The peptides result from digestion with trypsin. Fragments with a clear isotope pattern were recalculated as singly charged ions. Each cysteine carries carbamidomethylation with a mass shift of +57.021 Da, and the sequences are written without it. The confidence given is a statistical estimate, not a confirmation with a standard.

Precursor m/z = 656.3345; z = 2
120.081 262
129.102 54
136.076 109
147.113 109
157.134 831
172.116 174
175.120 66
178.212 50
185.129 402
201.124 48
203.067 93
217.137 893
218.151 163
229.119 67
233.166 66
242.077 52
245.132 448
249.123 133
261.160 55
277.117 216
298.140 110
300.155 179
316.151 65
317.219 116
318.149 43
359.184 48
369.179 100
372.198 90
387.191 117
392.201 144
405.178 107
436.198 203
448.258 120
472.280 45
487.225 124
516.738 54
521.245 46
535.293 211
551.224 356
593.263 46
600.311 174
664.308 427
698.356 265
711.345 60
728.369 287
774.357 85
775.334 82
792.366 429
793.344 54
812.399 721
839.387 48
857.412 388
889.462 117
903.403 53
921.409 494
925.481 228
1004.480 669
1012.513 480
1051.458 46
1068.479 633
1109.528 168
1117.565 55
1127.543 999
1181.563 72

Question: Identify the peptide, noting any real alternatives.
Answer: ALN[+0.9840]SLNYSMVAK
Confidence in the match: near certain
Lower-ranked matches: none found

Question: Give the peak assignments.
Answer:
ion	m/z
y10	1127.543
a2	157.134
y7	812.399
y9	1012.513
b2	185.129
y6	698.356
y8	925.481
y5	535.293
b3	300.155
y10-H2O	1109.528
y2	218.151
y4	448.258
b4	387.191
y3	317.219
int(LN[+0.9840]S-H2O)	298.140
y1	147.113
imm(Y)	136.076
b4-H2O	369.179
int(LN[+0.9840]S)	316.151
y1-H2O	129.102
y2-NH3	201.124
int(SMV)	318.149

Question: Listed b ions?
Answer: b2, b3 and b4.

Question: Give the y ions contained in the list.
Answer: y1, y2, y3, y4, y5, y6, y7, y8, y9 and y10.

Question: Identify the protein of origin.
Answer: 3-hydroxyisobutyryl-CoA hydrolase, mitochondrial (LOC113501448, A0A7E5WCM0, Trichoplusia ni), residues 45 to 56.

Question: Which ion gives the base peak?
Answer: The signal at m/z 1127.543 is annotated y10: the last 10 residues (NSLNYSMVAK), charge 1+.